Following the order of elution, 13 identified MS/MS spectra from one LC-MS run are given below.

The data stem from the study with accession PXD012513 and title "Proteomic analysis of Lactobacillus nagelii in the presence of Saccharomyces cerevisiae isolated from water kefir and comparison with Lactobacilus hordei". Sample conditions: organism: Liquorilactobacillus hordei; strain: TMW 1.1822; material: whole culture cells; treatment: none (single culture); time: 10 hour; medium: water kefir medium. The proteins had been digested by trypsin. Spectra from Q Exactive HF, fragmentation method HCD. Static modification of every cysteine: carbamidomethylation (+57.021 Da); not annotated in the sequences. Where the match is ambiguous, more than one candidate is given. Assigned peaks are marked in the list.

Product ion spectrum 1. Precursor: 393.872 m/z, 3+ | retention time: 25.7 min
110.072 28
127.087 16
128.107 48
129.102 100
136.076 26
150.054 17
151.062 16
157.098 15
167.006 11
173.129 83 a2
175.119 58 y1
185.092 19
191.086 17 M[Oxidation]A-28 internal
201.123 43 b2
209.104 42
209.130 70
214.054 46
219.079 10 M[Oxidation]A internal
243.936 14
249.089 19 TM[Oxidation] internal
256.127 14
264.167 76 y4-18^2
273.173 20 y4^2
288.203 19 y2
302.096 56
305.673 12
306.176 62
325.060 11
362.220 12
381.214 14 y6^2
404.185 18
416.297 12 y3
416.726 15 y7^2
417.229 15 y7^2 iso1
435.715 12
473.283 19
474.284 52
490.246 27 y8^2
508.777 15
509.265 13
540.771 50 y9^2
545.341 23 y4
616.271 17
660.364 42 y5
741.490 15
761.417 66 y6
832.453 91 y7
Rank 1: VTM[Oxidation]ATDEKLR
Chance of being right: 99%
Next best: -
Chemical formula: C48H86N14O18S; Matched intensity: 47%

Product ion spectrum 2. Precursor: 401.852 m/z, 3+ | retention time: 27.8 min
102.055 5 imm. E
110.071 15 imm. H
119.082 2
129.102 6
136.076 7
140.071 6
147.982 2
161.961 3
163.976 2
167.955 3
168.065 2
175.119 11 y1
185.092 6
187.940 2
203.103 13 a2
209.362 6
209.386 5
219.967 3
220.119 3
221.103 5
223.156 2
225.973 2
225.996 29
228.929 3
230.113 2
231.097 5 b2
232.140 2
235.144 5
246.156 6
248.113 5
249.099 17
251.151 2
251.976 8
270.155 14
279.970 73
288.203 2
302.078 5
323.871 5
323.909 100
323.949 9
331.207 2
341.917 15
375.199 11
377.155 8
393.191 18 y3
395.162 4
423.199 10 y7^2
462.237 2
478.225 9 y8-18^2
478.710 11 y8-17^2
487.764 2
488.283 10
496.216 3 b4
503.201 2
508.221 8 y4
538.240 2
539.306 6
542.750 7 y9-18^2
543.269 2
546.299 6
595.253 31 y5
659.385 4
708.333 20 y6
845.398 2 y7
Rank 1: TEQHISDSMR
Chance of being right: 99%
Next best: -
Chemical formula: C47H78N16O19S; Matched intensity: 28%

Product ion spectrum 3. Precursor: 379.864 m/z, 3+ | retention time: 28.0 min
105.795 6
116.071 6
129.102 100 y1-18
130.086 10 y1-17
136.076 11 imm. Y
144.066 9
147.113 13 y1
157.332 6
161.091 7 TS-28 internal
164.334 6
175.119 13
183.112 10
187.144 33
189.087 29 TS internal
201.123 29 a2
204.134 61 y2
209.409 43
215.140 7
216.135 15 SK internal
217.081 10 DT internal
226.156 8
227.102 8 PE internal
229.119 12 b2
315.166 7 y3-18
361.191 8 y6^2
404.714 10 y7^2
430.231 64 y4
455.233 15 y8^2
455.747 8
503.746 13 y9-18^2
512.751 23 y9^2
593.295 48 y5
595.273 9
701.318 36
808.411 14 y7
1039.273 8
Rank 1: IDTSKYPEGK
Chance of being right: 99%
Next best: -
Chemical formula: C50H80N12O18; Matched intensity: 71%

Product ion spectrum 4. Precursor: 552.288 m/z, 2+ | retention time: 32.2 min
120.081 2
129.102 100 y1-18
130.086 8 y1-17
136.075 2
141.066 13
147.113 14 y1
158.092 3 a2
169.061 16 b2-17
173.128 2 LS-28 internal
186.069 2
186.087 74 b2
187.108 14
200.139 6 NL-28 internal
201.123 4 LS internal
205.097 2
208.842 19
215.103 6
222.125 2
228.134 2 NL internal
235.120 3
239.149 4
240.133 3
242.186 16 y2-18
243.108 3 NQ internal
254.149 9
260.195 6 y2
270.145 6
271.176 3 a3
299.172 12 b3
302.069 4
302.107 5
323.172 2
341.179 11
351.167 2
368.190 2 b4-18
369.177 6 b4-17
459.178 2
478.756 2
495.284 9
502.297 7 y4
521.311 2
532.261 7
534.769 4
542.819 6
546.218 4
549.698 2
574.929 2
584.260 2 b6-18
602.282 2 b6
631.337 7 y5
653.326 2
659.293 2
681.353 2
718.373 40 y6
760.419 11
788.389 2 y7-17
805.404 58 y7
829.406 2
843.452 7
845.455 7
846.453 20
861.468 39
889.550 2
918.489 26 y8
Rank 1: ANLSSENQIK
Chance of being right: 99%
Next best: -
Chemical formula: C45H78N14O18; Matched intensity: 63%

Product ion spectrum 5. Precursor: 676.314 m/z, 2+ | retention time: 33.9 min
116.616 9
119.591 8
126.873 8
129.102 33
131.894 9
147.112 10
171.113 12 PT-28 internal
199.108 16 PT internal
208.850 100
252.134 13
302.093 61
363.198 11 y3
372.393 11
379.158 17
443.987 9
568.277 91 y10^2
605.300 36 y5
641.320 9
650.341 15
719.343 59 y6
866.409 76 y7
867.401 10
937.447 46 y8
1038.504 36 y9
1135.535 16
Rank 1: ESPTAFNNQSTR
Chance of being right: 99%
Next best: -
Chemical formula: C55H86N18O22; Matched intensity: 53%

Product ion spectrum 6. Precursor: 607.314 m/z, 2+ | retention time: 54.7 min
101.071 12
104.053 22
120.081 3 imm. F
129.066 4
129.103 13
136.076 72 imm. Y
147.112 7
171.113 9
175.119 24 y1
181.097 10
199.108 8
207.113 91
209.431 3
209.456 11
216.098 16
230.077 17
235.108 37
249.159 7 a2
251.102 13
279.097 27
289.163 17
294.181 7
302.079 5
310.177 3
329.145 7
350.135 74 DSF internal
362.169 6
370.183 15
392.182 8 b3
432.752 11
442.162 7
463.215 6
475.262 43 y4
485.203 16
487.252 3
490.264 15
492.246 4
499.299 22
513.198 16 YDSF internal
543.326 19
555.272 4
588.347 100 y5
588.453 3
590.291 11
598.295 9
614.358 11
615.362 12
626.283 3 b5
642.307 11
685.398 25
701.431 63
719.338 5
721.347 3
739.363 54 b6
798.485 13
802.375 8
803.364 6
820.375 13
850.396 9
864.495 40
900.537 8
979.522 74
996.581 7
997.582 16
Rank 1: IYDSFLNSVR
Chance of being right: 90%
Next best: -
Chemical formula: C55H84N14O17; Matched intensity: 33%
Probable second peptide in the scan: TNPTLAAPGTIR/2 at m/z 606.34, with 216.10 b2; 543.33 y5; 685.40 y7; 798.49 y8; 996.58 y10

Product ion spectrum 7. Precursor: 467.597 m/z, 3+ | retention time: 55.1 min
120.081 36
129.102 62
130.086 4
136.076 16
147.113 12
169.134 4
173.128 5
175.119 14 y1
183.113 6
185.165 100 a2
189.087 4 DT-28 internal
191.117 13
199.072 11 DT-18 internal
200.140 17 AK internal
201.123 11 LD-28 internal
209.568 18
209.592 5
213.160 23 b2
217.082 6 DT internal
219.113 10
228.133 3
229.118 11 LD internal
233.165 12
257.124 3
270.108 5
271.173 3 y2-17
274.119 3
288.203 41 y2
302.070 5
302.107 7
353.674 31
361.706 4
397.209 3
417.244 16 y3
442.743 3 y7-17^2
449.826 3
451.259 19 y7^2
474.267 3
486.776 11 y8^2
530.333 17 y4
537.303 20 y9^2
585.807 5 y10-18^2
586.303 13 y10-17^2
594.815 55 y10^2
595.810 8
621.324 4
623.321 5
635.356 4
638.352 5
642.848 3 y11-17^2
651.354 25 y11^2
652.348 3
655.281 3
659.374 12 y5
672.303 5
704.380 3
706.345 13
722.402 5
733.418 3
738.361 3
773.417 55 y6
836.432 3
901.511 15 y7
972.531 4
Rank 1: VLDTAKNEIELR
Chance of being right: 99%
Next best: -
Chemical formula: C60H105N17O21; Matched intensity: 60%

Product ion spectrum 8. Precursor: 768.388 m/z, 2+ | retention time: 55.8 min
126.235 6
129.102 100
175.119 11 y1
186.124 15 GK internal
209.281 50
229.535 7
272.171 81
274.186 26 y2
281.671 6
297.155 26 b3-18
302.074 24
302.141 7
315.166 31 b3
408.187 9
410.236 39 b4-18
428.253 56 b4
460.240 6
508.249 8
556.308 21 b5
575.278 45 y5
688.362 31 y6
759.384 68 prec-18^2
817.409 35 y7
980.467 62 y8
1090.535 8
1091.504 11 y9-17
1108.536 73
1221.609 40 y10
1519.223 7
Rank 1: EGKIQYEIGDEVR
Chance of being right: 99%
Next best: -
Chemical formula: C66H106N18O24; Matched intensity: 57%

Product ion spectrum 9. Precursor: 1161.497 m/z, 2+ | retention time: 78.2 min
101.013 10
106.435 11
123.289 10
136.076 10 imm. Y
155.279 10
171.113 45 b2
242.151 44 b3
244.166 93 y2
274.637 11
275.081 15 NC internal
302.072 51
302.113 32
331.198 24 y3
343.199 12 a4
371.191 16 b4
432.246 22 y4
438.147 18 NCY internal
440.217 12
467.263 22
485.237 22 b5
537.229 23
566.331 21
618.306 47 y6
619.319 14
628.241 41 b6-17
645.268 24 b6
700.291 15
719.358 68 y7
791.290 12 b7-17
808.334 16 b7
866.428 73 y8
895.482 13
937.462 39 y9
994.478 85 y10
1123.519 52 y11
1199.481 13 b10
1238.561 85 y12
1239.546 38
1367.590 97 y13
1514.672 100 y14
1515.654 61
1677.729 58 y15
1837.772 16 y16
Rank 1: VAAENCYFEDEGAFTGETSPK
Chance of being right: 99%
Next best: -
Chemical formula: C100H144N24O38S; Matched intensity: 76%

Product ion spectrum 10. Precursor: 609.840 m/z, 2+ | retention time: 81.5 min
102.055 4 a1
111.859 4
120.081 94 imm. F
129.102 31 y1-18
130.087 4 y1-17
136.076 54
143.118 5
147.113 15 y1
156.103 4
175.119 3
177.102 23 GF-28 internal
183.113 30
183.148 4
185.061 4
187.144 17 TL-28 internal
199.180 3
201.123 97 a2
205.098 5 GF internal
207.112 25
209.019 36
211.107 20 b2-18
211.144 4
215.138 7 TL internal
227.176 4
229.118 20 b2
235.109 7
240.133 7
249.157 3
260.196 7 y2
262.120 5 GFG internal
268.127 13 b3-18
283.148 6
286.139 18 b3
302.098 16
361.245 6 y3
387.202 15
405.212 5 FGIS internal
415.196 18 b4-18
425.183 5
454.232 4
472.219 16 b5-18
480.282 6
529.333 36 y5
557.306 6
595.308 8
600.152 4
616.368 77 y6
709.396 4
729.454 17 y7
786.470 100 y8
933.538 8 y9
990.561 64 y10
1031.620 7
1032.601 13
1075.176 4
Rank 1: EVGFGISPATLK
Chance of being right: 99%
Next best: -
Chemical formula: C56H91N13O17; Matched intensity: 71%

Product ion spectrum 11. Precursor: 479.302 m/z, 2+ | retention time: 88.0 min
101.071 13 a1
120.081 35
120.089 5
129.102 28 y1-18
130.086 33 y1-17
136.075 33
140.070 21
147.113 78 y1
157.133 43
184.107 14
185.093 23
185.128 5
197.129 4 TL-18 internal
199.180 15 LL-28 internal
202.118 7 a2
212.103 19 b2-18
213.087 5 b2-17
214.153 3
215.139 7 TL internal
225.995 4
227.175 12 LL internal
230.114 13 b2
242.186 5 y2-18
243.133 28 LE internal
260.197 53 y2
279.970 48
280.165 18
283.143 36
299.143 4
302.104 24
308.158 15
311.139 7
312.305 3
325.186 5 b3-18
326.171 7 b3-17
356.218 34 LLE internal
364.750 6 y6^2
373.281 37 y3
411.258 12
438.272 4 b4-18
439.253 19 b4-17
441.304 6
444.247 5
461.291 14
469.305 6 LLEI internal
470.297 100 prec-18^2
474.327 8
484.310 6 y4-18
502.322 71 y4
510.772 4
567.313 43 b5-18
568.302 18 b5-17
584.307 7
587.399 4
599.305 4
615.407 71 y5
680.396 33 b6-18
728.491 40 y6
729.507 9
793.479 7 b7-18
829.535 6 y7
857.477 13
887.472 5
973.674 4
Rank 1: QTLLEIIK
Chance of being right: 99%
Next best: -
Chemical formula: C44H80N10O13; Matched intensity: 66%

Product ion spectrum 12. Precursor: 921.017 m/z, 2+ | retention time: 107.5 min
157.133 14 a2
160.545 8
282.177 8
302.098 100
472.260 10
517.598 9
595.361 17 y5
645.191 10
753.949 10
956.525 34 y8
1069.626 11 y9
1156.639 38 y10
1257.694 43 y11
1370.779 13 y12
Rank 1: AIGTQLTSIFVDHGLLR
Chance of being right: 90%
Next best: -
Chemical formula: C83H137N23O24; Matched intensity: 52%

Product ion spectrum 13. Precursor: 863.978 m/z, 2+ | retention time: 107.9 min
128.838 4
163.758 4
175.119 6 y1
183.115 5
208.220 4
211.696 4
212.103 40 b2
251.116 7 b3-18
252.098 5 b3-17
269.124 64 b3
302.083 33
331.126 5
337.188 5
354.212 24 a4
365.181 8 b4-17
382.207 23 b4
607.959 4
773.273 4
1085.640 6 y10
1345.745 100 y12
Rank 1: NPGIPYSNVLIAEALR
Chance of being right: 90%
Next best: -
Chemical formula: C78H127N21O23; Matched intensity: 80%